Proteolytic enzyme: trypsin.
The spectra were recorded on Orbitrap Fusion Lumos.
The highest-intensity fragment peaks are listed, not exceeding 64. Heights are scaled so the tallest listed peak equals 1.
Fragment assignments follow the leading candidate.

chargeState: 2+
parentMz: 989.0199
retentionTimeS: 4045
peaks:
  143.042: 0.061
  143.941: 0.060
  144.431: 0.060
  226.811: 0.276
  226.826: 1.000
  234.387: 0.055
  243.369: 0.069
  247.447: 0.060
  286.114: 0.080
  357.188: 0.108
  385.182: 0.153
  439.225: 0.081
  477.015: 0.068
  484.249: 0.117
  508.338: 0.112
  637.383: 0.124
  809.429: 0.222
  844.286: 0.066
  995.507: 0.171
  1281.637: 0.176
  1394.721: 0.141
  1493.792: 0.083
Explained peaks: y2 at 508.34, y3 at 637.38, y5 at 809.43, y6 at 995.51, y9 at 1281.64, y10 at 1394.72, y11 at 1493.79, b3 at 286.11, b4 at 385.18, b5 at 484.25, a4 at 357.19
Proposed peptide: GNNVVVLGTQWGDEGK[+304.2071]
Posterior probability: 0.99
Modified residues: a TMTpro tag on K16
Molecular formula: C80[13C]7H138N22[15N]2O28
Matched intensity: 44%
Bonds covered: 9 of 15
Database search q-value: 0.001
Observed mass: 1976.025 Da
Stretches of unproven order: G1-N3, G8-Q10, G12-D13, G15-K16